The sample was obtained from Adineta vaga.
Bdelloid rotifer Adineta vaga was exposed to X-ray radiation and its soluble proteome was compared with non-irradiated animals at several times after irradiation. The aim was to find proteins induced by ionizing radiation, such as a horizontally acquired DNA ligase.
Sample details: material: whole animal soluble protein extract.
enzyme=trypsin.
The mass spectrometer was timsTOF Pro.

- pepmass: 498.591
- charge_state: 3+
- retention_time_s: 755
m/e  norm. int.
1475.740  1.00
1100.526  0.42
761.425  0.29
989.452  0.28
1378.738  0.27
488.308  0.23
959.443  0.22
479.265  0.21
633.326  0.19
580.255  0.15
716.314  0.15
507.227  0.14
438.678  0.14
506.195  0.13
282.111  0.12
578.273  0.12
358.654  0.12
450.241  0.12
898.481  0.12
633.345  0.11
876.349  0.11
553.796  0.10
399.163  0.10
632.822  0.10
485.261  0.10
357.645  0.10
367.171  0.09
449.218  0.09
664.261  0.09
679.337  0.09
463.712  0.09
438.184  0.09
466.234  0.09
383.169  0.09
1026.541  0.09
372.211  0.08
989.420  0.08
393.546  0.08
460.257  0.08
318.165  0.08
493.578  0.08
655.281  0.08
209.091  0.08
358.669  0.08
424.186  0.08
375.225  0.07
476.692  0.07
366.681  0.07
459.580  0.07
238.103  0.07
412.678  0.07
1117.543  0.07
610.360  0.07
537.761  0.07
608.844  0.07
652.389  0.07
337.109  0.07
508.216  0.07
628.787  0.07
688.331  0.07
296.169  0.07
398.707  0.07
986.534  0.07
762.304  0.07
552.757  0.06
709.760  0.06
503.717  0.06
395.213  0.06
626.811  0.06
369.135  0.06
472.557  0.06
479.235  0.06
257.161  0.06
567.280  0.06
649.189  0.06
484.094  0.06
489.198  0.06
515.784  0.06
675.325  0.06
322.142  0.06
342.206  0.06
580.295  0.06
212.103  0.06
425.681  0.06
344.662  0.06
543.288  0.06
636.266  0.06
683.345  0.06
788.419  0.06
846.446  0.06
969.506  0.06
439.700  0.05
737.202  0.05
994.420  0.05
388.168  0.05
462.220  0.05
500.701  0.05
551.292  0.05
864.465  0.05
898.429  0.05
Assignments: 212.10 b2-H2O | 358.65 b7-NH3 2+ | 367.17 b7 2+ | 369.14 int AHC(+57.02) | 372.21 y6-H2O 2+ | 375.23 y3 | 438.18 b8-H2O 2+ | 438.68 b8-NH3 2+ | 485.26 y8 2+ | 488.31 y4 | 506.20 int HAHC(+57.02) | 507.23 b5-H2O | 508.22 b5-NH3 | 553.80 y9 2+ | 578.27 b6-H2O | 580.30 y10-H2O 2+ | 632.82 y11 2+ | 683.35 y12 2+ | 716.31 b7-NH3 | 761.43 y6 | 876.35 b8-NH3 | 898.48 y7 | 969.51 y8 | 989.42 b9-NH3
Call: QTSAHAHC(+57.02)ILLDK, 99%
Modifications: carbamidomethylation on C8; Elemental formula: C63H104N20O20S; Calculated monoisotopic mass: 1492.7456 Da; Backbone bonds with an ion: 8 of 12; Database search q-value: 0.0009